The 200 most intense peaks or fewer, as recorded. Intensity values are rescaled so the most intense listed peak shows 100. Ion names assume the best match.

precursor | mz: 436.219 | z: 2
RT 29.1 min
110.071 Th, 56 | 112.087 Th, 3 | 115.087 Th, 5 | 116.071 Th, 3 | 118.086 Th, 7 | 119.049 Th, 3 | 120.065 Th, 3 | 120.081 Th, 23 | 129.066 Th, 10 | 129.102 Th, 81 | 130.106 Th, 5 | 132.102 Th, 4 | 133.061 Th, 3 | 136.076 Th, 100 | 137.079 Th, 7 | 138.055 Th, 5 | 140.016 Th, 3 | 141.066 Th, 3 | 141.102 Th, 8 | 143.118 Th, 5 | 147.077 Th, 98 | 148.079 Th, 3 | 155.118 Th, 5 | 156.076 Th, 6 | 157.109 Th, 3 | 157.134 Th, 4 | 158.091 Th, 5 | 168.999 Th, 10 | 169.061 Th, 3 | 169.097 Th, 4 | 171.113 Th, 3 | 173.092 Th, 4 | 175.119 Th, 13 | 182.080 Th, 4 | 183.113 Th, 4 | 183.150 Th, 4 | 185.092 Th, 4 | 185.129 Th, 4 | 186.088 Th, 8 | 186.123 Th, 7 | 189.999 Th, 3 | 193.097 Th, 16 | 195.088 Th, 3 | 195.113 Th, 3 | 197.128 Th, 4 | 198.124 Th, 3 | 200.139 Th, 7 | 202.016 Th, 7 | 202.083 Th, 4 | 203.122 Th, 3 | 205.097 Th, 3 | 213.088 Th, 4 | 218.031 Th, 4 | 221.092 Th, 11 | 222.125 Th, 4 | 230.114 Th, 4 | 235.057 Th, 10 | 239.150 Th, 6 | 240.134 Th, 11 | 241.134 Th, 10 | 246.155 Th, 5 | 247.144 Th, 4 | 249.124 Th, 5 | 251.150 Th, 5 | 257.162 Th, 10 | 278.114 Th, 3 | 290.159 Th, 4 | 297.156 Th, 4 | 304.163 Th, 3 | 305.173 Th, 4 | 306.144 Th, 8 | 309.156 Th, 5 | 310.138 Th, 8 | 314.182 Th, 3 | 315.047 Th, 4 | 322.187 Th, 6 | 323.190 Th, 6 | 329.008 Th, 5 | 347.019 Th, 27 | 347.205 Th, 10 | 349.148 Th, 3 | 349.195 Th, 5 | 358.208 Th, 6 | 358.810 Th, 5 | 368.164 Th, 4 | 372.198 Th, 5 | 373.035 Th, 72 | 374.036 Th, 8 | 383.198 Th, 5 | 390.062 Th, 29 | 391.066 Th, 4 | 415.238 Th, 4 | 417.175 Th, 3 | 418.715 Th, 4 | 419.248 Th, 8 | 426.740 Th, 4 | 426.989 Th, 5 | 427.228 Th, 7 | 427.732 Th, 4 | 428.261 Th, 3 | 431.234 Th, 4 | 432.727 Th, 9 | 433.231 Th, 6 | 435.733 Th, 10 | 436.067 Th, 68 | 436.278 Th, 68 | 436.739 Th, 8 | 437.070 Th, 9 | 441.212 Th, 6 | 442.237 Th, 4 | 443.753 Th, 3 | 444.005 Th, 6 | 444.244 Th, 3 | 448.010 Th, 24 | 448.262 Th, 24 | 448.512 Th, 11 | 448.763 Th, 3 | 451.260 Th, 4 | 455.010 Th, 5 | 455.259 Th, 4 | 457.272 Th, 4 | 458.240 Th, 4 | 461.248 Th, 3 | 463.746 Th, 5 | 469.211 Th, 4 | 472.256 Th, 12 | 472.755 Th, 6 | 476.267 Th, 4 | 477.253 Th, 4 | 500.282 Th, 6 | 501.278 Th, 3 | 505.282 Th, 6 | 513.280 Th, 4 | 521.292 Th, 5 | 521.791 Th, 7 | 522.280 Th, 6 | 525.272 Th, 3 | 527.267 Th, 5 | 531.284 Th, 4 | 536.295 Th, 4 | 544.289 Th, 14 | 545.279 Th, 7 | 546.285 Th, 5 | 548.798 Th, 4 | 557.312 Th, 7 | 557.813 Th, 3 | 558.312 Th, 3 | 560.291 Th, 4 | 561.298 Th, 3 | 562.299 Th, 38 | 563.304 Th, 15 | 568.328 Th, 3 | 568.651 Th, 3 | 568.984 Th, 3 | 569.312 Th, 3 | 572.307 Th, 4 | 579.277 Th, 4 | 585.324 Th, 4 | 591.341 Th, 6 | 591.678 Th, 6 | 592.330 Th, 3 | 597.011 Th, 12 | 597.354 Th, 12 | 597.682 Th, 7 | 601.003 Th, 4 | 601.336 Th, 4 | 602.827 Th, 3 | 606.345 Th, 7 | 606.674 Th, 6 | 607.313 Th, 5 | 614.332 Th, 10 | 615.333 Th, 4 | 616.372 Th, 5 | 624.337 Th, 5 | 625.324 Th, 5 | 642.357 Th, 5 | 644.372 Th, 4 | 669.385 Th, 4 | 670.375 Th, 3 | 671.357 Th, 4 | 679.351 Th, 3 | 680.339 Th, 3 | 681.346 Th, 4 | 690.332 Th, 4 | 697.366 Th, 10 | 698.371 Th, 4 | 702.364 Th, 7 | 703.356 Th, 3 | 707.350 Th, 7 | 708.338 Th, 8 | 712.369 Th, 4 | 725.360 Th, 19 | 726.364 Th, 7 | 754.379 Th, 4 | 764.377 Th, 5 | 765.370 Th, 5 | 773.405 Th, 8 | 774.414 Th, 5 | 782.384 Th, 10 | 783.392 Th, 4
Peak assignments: y2 +GA 147.077 | y3 +Y 310.138 | b2 +KQ 257.162 | b3 +T 358.208 | b4 +F 505.282 | b5 +G 562.299 | b6 +Y 725.360 | b7 +G 782.384 | y2-H2O 129.066 | b2-H2O 239.150 | b2-NH3 240.134 | b5-H2O 544.289 | b5-NH3 545.279 | b6-H2O 707.350 | b6-NH3 708.338 | b7-H2O 764.377 | b7-NH3 765.370 | a6 697.366 | internal-GYG 278.114 | internal-TFG 306.144 | internal-FGY 368.164 | internal-TFGY 469.211 | Imm-F 120.081 | Imm-Y 136.076 | Imm-Y isotope 137.079 | y2 isotope 148.079 | b5-NH3 isotope 546.285 | b5 isotope 563.304 | a6 isotope 698.371 | b6 isotope 726.364 | b7 isotope 783.392
Proposed peptide: KQTFGYGA
Confidence: 0.99
Modified residues: none
Calculated monoisotopic mass: 870.4236 Da
Intensity explained: 27%
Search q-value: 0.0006
Taxon: Homo sapiens
Order taken from the database: K1-Q2

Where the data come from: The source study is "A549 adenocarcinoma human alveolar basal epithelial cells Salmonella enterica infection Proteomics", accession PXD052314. Species listed for the study: Escherichia coli and Homo sapiens. Experimental condition: strain: A549; material: cells. Take into account that no protease digestion was applied to these peptides. The fragmentation method was HCD, and the measurements were made on Orbitrap Exploris 480.